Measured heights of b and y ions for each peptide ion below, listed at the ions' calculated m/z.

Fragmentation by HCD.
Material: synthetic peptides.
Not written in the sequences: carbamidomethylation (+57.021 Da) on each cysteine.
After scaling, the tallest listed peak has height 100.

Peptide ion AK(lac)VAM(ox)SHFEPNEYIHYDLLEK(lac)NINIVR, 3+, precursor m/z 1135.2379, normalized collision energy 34
272.1605 = 100 (b2)
1398.7952 = 91 (y11)
175.1190 = 82 (y1)
1561.8584 = 74 (y12)
1057.6000 = 69 (y8)
928.5574 = 61 (y7)
1283.7682 = 59 (y10)
1698.9174 = 49 (y13)
1170.6841 = 48 (y9)
371.2289 = 45 (b3)
1089.5034 = 36 (b9)
728.4413 = 35 (y6)
849.9623 = 30 (y13 2+)
715.3245 = 29 (b12 2+)
1060.9728 = 25 (b17 2+)
501.3144 = 24 (y4)
1158.1051 = 21 (y18 2+)
274.1874 = 21 (y2)
1705.7891 = 15 (b14)

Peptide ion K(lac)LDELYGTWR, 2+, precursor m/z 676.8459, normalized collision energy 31
1039.4844 = 100 (y8)
682.3307 = 42 (y5)
519.2674 = 38 (y4)
429.2344 = 29 (b3)
924.4574 = 29 (y7)
1152.5684 = 26 (y9)
795.4148 = 24 (y6)
314.2074 = 23 (b2)
175.1190 = 14 (y1)
558.2770 = 12 (b4)
361.1983 = 8 (y2)
462.2459 = 5 (y3)
671.3610 = 3 (b5)
446.2266 = 2 (b7 2+)
576.7878 = 1 (y9 2+)
341.6690 = 1 (y5 2+)
891.4458 = 1 (b7)
992.4935 = 1 (b8)

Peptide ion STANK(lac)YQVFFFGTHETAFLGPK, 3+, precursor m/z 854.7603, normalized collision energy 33
1157.5950 = 100 (y11)
1304.6633 = 74 (y12)
799.9037 = 64 (y14 2+)
652.8353 = 63 (y12 2+)
301.1870 = 62 (y3)
999.5258 = 55 (y9)
1598.8002 = 55 (y14)
1451.7318 = 50 (y13)
726.3695 = 47 (y13 2+)
862.4669 = 47 (y8)
244.1656 = 41 (y2)
849.4379 = 39 (y15 2+)
574.2831 = 37 (b5)
189.0870 = 37 (b2)
374.1670 = 34 (b4)
733.4243 = 33 (y7)
994.9989 = 26 (y17 2+)
1100.5735 = 26 (y10)
414.2711 = 26 (y4)
147.1128 = 26 (y1)
500.2665 = 25 (y9 2+)
913.4672 = 25 (y16 2+)
561.3395 = 23 (y5)
579.3011 = 19 (y11 2+)
1697.8687 = 15 (y15)
632.3766 = 14 (y6)
556.2745 = 11 (b9 2+)
1095.0569 = 10 (y18 2+)
550.7904 = 9 (y10 2+)
369.1768 = 9 (b6 2+)
260.1241 = 8 (b3)
1208.5841 = 7 (b21 2+)
737.3464 = 6 (b6)
433.2061 = 6 (b7 2+)
1187.5969 = 5 (y20 2+)

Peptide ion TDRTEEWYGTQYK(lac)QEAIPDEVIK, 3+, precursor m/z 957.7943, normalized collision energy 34
700.3876 = 100 (y6)
884.5088 = 30 (y8)
732.3159 = 28 (b6)
147.1128 = 26 (y1)
1013.5513 = 24 (y9)
918.3952 = 23 (b7)
1081.4585 = 22 (b8)
1141.6100 = 20 (y10)
571.3086 = 19 (y10 2+)
1367.5862 = 16 (b11)
260.1969 = 14 (y2)
813.4716 = 12 (y7)